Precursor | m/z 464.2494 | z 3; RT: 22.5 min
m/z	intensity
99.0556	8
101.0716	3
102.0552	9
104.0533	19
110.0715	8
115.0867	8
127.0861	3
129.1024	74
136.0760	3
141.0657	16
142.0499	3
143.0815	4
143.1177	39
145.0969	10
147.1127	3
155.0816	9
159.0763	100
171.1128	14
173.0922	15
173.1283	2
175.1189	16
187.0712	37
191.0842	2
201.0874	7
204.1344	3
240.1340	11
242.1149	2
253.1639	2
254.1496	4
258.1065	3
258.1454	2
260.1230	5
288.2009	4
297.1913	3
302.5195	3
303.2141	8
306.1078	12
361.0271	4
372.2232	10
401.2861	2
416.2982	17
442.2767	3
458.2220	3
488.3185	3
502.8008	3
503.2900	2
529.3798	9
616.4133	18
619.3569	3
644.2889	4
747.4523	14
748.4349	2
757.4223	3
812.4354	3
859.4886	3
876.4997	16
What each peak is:
147.1127: y1
303.2141: y2
416.2982: y3
529.3798: y4
616.4133: y5
747.4523: y6
876.4997: y7
502.8008: y8++
187.0712: b2
258.1065: b3
644.2889: b6
129.1024: y1-H2O
159.0763: a2
115.0867: AA-CO internal
143.0815: AA internal
173.0922: AE-CO internal
201.0874: AE internal
240.1340: EK-H2O internal
258.1454: EK internal
458.2220: AEKE internal
102.0552: immonium E
104.0533: immonium M
Possible identities:
1. DAAEKEMSLIRK - 99%
Mods: none | Chemical formula: C58H103N17O20S | Monoisotopic mass: 1389.7286 Da | Share of listed intensity explained: 65% | Cleavages seen: 10 of 11 | Order not fixed by the main ion series: D1-A2

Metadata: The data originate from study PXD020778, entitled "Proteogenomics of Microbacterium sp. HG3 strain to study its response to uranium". In terms of species, the sample is from Microbacterium sp. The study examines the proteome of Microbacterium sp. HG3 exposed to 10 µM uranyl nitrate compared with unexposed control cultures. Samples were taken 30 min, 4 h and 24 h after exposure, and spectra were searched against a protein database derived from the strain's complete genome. The sample: strain: HG3. Peptides were produced with trypsin as the protease. The measurements were made on Q Exactive HF.